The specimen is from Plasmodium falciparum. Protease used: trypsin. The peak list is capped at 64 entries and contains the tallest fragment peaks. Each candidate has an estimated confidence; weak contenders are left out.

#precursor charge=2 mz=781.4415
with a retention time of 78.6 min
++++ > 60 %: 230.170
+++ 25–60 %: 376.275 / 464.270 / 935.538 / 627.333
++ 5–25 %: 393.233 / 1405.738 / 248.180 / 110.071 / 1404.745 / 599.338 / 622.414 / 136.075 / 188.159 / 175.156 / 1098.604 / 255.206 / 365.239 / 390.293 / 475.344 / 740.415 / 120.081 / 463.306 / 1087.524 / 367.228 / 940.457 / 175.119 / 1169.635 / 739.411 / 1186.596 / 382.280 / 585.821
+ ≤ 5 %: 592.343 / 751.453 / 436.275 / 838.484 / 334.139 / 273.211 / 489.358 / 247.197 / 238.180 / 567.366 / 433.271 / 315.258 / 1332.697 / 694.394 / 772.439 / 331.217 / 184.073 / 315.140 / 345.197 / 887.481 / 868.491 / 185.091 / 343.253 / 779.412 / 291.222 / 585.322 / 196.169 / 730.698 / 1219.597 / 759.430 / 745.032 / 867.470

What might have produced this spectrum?
[TMT6plex]-YAYPSEFVK[TMT6plex] (confidence 0.99)

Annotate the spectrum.
imm. F at 120.08; imm. Y at 136.08; PS internal at 185.09; tag ion at 230.17; a1 at 365.24; y4-H2O^2+ at 367.23; y1 at 376.28; b1 at 393.23; a2 at 436.28; b2 at 464.27; y2 at 475.34; y8^2+ at 585.32; a3 at 599.34; y3 at 622.41; b3 at 627.33; y4 at 751.45; y5 at 838.48; y6 at 935.54; b6 at 940.46; b7 at 1087.52; y7 at 1098.60; y8 at 1169.64; b8 at 1186.60

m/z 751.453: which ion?
m/z 751.453 = y4; the last 4 residues (EFVK), charge 1+.

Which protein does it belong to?
Bromodomain protein 1 (PF3D7_1033700, Q8IJ72), residues 392 to 400.

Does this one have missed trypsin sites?
No site was missed.